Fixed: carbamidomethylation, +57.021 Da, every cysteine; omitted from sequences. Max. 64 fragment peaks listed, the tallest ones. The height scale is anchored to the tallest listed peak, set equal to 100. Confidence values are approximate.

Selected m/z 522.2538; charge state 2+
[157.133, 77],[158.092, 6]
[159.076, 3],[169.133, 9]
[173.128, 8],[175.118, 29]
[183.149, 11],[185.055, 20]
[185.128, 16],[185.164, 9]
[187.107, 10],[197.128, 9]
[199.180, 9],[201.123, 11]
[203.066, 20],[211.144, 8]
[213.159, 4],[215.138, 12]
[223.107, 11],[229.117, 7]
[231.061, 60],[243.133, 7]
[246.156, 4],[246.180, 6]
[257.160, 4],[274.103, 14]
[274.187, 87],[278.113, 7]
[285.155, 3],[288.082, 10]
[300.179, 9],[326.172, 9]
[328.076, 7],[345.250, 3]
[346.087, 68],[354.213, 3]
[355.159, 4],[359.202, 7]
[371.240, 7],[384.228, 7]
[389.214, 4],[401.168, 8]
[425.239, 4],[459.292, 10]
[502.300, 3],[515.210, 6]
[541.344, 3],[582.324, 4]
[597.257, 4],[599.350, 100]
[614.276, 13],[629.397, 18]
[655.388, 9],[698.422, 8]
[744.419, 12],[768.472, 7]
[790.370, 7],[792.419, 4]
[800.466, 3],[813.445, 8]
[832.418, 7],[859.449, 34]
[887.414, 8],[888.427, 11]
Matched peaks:
175.118	y1
274.187	y2
389.214	y3
502.300	y4
599.350	y5
300.179	y5++
698.422	y6
813.445	y7
231.061	b2
346.087	b3
158.092	y1-NH3
257.160	y2-NH3
582.324	y5-NH3
328.076	b3-H2O
203.066	a2
169.133	internal-VP-CO
183.149	internal-PL-CO
197.128	internal-VP
201.123	internal-LD-CO
211.144	internal-PL
229.117	internal-LD
326.172	internal-PLD
425.239	internal-DVPL
Top hit: DDDVPLDVR
Certainty: 99%
Formula: C43H70N12O18
Precursor mass error: -0.1 ppm
Matched intensity: 53%
Backbone bonds with an ion: 7 of 8
Order not fixed by the main ion series: none

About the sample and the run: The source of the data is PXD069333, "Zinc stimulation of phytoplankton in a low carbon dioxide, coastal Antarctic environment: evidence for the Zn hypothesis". The digesting enzyme was trypsin. The instrument in this experiment was Orbitrap Fusion.